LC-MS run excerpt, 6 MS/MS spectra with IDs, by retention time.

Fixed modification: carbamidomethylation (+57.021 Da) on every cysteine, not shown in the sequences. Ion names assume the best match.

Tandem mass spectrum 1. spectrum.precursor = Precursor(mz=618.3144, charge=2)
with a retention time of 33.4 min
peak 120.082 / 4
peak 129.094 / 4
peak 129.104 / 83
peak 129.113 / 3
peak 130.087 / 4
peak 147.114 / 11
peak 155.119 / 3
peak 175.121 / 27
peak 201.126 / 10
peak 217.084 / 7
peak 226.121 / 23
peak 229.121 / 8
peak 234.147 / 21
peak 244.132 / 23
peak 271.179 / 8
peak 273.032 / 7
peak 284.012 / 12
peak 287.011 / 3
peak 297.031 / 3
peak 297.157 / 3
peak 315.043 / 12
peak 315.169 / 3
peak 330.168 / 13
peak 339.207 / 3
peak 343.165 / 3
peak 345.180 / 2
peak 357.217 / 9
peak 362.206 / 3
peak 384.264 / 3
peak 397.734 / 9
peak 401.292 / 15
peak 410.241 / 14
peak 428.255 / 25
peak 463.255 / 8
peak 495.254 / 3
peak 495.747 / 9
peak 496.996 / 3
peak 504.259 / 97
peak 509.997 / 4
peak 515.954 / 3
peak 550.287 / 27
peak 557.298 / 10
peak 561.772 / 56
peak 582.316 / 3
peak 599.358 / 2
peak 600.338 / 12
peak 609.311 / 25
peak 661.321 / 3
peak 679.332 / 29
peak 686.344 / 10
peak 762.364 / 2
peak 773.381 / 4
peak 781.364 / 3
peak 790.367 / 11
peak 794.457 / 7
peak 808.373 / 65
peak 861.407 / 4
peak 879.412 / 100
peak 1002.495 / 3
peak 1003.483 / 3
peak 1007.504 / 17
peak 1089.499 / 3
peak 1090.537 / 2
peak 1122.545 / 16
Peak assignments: 147.114 is y1+; 234.147 is y2+; 362.206 is y3+; 463.255 is y4+; 550.287 is y5+; 679.332 is y6+; 808.373 is y7+; 879.412 is y8+; 1007.504 is y9+; 504.259 is y9++; 1122.545 is y10+; 561.772 is y10++; 229.121 is b2+; 357.217 is b3+; 428.255 is b4+; 557.298 is b5+; 686.344 is b6+; 773.381 is b7+; 129.104 is y1-H2O+; 130.087 is y1-NH3+; 345.180 is y3-NH3+; 661.321 is y6-H2O+; 790.367 is y7-H2O+; 861.407 is y8-H2O+; 495.254 is y9-H2O++; 495.747 is y9-NH3++; 339.207 is b3-H2O+; 410.241 is b4-H2O+; 201.126 is a2+; 609.311 is p-H2O++; 217.084 is internal ES; 244.132 is internal DK; 315.169 is internal DKA
Putative peptide: IDKAEESTQSK, 99%

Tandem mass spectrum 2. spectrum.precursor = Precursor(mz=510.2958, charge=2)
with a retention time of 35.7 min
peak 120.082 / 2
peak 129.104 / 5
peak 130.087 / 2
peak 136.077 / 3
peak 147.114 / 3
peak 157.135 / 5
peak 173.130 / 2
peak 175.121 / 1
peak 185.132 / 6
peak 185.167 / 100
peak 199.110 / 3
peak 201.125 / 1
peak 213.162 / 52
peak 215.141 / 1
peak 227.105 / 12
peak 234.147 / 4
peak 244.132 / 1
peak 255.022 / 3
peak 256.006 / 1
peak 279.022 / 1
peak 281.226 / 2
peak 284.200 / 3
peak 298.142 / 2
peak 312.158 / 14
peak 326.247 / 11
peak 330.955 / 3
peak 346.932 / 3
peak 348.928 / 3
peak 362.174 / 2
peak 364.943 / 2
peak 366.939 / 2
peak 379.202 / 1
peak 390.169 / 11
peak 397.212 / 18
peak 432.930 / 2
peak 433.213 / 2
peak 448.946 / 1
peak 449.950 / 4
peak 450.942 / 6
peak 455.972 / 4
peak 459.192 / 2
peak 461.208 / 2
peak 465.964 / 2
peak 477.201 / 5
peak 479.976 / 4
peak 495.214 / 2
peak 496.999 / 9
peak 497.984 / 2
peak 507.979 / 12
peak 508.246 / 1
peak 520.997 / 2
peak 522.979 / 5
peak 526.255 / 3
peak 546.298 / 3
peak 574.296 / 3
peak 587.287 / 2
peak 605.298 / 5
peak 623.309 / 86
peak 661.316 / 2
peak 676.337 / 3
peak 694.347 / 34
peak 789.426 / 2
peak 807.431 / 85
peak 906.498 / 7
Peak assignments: 147.114 is y1+; 234.147 is y2+; 397.212 is y3+; 526.255 is y4+; 623.309 is y5+; 312.158 is y5++; 694.347 is y6+; 807.431 is y7+; 906.498 is y8+; 213.162 is b2+; 326.247 is b3+; 129.104 is y1-H2O+; 130.087 is y1-NH3+; 379.202 is y3-H2O+; 508.246 is y4-H2O+; 605.298 is y5-H2O+; 676.337 is y6-H2O+; 789.426 is y7-H2O+; 185.167 is a2+; 157.135 is internal LA-CO; 185.132 is internal LA; 199.110 is internal PE-CO; 227.105 is internal PE; 284.200 is internal VLA; 298.142 is internal APE; 390.169 is internal PEY; 461.208 is internal APEY; 477.201 is internal PEYS; 136.077 is Imm-Y
Putative peptide: LVLAPEYSK, 99%

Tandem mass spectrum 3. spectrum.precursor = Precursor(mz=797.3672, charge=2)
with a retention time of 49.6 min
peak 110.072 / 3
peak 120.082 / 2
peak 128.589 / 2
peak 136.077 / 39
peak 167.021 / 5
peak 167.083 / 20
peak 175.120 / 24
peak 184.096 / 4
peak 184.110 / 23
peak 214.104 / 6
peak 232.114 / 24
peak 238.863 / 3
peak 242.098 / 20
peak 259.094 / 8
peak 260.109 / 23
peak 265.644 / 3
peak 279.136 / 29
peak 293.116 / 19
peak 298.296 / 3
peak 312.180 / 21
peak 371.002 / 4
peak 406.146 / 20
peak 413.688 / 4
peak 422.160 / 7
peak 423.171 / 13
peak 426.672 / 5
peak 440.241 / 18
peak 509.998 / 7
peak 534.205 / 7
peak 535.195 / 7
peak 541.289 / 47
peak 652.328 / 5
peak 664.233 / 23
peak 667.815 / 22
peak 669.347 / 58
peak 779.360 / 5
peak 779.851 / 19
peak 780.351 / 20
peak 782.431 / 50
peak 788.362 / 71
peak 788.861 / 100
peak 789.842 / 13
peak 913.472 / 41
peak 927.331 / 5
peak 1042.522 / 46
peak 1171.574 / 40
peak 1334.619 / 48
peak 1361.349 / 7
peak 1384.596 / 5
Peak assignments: 175.120 is y1+; 312.180 is y2+; 440.241 is y3+; 541.289 is y4+; 669.347 is y5+; 782.431 is y6+; 913.472 is y7+; 1042.522 is y8+; 1171.574 is y9+; 1334.619 is y10+; 667.815 is y10++; 260.109 is b2+; 423.171 is b3+; 652.328 is y5-NH3+; 242.098 is b2-H2O+; 406.146 is b3-NH3+; 534.205 is b4-H2O+; 535.195 is b4-NH3+; 664.233 is b5-NH3+; 232.114 is a2+; 788.362 is p-H2O++; 788.861 is p-NH3++; 259.094 is internal EE; 293.116 is internal YE; 422.160 is internal YEE; 110.072 is Imm-H; 136.077 is Imm-Y
Putative peptide: QMYEEMLQTQHR, 99%

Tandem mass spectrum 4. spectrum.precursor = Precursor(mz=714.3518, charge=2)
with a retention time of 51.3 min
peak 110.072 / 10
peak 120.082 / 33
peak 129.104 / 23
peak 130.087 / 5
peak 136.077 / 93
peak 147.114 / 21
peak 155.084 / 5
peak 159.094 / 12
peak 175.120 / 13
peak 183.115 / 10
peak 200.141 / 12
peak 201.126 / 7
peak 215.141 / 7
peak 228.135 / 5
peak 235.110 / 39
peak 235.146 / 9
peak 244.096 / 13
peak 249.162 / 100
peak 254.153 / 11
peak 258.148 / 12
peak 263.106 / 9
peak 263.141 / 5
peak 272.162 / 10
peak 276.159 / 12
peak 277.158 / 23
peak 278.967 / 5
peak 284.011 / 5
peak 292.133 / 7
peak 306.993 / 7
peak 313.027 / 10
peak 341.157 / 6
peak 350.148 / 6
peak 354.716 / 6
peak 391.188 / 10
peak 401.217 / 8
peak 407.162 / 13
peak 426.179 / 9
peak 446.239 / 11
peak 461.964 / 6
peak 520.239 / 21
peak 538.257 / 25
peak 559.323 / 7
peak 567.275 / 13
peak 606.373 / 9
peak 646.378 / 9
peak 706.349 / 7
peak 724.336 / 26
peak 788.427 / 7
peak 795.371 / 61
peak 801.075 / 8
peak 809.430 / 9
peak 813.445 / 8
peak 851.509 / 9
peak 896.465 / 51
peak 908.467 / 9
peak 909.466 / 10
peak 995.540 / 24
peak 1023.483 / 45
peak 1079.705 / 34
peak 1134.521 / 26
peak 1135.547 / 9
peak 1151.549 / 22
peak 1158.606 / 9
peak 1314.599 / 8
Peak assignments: 147.114 is y1+; 276.159 is y2+; 391.188 is y3+; 538.257 is y4+; 724.336 is y5+; 795.371 is y6+; 908.467 is y7+; 1023.483 is y8+; 1151.549 is y9+; 1314.599 is y10+; 277.158 is b2+; 520.239 is b4+; 129.104 is y1-H2O+; 130.087 is y1-NH3+; 258.148 is y2-H2O+; 567.275 is y9-H2O++; 1134.521 is b9-H2O+; 249.162 is a2+; 235.110 is internal FD-CO; 244.096 is internal QD; 263.106 is internal FD; 292.133 is internal YQ; 407.162 is internal YQD; 120.082 is Imm-F; 136.077 is Imm-Y; 159.094 is Imm-W; 909.466 is y7+ 13C
Putative peptide: LYQDIAWFDEK, 99%

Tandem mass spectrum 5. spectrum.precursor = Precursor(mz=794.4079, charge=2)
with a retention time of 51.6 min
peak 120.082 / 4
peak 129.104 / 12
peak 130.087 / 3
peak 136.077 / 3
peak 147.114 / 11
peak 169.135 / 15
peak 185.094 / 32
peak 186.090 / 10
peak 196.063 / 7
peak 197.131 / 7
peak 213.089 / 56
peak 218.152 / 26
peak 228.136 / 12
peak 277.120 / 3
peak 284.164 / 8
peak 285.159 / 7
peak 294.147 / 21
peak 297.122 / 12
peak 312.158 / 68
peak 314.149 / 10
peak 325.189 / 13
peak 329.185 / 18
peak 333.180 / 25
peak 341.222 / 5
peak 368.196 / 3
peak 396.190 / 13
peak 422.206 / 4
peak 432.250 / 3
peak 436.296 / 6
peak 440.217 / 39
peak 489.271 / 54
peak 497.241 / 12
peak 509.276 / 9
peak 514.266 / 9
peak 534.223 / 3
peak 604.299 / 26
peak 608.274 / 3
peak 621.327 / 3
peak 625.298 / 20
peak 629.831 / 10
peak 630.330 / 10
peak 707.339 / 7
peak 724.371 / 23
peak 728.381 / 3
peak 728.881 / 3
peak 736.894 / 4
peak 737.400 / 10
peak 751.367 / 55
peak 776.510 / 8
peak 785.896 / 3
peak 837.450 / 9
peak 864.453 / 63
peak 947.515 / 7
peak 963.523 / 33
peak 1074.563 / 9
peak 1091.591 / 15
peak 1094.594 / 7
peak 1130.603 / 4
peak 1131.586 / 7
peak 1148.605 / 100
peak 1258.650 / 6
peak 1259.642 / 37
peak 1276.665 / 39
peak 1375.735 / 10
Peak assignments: 147.114 is y1+; 218.152 is y2+; 333.180 is y3+; 432.250 is y4+; 489.271 is y5+; 604.299 is y6+; 751.367 is y7+; 864.453 is y8+; 963.523 is y9+; 1091.591 is y10+; 1148.605 is y11+; 1276.665 is y12+; 1375.735 is y13+; 736.894 is y14++; 213.089 is b2+; 312.158 is b3+; 440.217 is b4+; 497.241 is b5+; 625.298 is b6+; 724.371 is b7+; 837.450 is b8+; 129.104 is y1-H2O+; 130.087 is y1-NH3+; 1074.563 is y10-NH3+; 1130.603 is y11-H2O+; 1131.586 is y11-NH3+; 1258.650 is y12-H2O+; 1259.642 is y12-NH3+; 629.831 is y12-H2O++; 728.381 is y14-NH3++; 294.147 is b3-H2O+; 422.206 is b4-H2O+; 608.274 is b6-NH3+; 707.339 is b7-NH3+; 185.094 is a2+; 284.164 is a3+; 785.896 is p-NH3++; 169.135 is internal PV-CO; 186.090 is internal QG; 197.131 is internal PV; 228.136 is internal VQ; 285.159 is internal VQG; 314.149 is internal QGQ; 325.189 is internal PVQ; 341.222 is internal QVL; 120.082 is Imm-F; 630.330 is y12-H2O++ 13C; 728.881 is y14-NH3++ 13C
Putative peptide: DPVQGQVLFDGVDAK, 99%

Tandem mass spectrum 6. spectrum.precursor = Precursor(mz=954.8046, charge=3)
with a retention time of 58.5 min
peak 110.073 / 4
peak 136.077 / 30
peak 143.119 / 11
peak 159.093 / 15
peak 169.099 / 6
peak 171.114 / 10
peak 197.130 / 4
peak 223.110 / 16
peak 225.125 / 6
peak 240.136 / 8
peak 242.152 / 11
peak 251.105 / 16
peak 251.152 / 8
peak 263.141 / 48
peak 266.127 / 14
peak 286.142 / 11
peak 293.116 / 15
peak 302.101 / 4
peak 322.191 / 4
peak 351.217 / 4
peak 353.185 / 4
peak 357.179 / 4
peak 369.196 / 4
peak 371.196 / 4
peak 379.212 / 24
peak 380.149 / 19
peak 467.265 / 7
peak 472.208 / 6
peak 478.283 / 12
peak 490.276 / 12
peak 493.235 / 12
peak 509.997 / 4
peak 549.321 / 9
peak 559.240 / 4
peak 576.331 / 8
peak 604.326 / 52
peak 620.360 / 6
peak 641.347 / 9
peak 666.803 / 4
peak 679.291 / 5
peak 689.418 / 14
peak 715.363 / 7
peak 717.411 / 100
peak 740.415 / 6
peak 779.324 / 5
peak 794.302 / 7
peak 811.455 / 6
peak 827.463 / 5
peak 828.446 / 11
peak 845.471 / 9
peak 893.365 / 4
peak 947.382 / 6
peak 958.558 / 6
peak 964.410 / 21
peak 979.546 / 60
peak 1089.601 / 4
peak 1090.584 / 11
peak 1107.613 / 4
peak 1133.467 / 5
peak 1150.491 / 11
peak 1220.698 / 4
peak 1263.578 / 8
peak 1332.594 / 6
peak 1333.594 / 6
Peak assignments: 263.141 is y2+; 641.347 is y6+; 740.415 is y7+; 811.455 is y8+; 979.546 is y10+; 490.276 is y10++; 1107.613 is y11+; 1220.698 is y12+; 171.114 is b2+; 286.142 is b3+; 357.179 is b4+; 472.208 is b5+; 559.240 is b6+; 779.324 is b8+; 893.365 is b9+; 964.410 is b10+; 1150.491 is b11+; 1263.578 is b12+; 1090.584 is y11-NH3+; 947.382 is b10-NH3+; 1133.467 is b11-NH3+; 1332.594 is b13-H2O+; 1333.594 is b13-NH3+; 143.119 is a2+; 169.099 is internal PA; 223.110 is internal SY-CO; 240.136 is internal PAA; 242.152 is internal LQ; 251.105 is internal SY; 251.152 is internal HI; 266.127 is internal GAH; 293.116 is internal YE; 302.101 is internal DAD; 322.191 is internal AHI; 353.185 is internal ELQ-H2O; 371.196 is internal ELQ; 379.212 is internal GAHI; 380.149 is internal SYE; 467.265 is internal PAAVGA; 493.235 is internal LSYE; 110.073 is Imm-H; 136.077 is Imm-Y; 159.093 is Imm-W
Putative peptide: AVDADSGYNAWLSYELQPAAVGAHIPF, 99%

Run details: Organism(s): Homo sapiens. The spectra were recorded with HCD fragmentation.